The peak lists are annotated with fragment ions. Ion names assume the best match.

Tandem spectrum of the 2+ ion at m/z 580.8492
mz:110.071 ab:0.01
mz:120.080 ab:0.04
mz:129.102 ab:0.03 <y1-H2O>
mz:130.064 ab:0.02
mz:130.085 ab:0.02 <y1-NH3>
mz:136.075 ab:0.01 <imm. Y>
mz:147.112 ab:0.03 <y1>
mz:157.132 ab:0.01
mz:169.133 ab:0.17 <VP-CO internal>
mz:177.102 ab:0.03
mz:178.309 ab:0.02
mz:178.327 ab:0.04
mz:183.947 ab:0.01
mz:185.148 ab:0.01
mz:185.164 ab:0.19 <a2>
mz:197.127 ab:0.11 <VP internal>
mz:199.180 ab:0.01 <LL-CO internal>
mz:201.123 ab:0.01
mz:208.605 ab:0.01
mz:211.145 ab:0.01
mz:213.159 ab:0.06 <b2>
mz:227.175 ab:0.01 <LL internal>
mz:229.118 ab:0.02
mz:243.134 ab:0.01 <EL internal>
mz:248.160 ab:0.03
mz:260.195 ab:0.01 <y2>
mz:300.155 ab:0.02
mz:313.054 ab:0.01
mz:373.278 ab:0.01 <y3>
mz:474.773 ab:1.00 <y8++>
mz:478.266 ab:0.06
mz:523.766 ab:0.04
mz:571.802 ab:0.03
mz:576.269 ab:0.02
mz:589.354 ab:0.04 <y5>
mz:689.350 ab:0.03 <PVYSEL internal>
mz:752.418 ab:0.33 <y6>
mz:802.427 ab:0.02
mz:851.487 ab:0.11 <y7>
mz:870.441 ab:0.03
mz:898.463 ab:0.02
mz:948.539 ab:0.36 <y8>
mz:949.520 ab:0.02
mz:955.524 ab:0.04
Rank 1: LVPVYSELLK
Estimated confidence: near certain
Modified residues: none | Chemical formula: C56H93N11O15 | Matched intensity: 81% | Backbone bonds with an ion: 7 of 9 | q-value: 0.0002 | Stretches of unproven order: L1-V2, S6-E7

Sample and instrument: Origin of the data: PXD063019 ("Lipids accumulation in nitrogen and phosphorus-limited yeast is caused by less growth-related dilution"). Species listed for the study: Yarrowia lipolytica and Rhodotorula toruloides. Sample details: strain: IFO0880; material: cells; method: label-free data-dependent acquisition, Orbitrap Fusion Lumos. The digest was prepared with trypsin. Fragmentation by HCD.